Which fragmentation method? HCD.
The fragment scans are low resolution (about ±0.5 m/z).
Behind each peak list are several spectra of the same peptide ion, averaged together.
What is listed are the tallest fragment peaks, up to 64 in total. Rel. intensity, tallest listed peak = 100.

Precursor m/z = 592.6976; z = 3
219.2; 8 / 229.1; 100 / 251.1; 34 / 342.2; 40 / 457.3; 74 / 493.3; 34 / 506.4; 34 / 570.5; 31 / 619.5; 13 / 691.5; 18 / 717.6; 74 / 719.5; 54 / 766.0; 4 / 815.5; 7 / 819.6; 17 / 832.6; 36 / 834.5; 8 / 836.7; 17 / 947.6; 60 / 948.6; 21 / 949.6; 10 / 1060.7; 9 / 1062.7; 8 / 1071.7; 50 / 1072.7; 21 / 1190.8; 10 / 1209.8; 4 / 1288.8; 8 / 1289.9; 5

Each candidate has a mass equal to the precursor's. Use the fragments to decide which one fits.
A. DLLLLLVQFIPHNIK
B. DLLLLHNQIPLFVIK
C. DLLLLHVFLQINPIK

Result: B, DLLLLHNQIPLFVIK.

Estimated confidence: high, 99%
Marked peaks: 229.1: b2, 342.2: b3, 506.4: y4, 570.5: b10-H2O++, 619.5: y5, 815.5: b14++, 819.6: b7, 947.6: b8, 948.6: b8 isotope, 1060.7: b9, 1071.7: y9, 1072.7: y9 isotope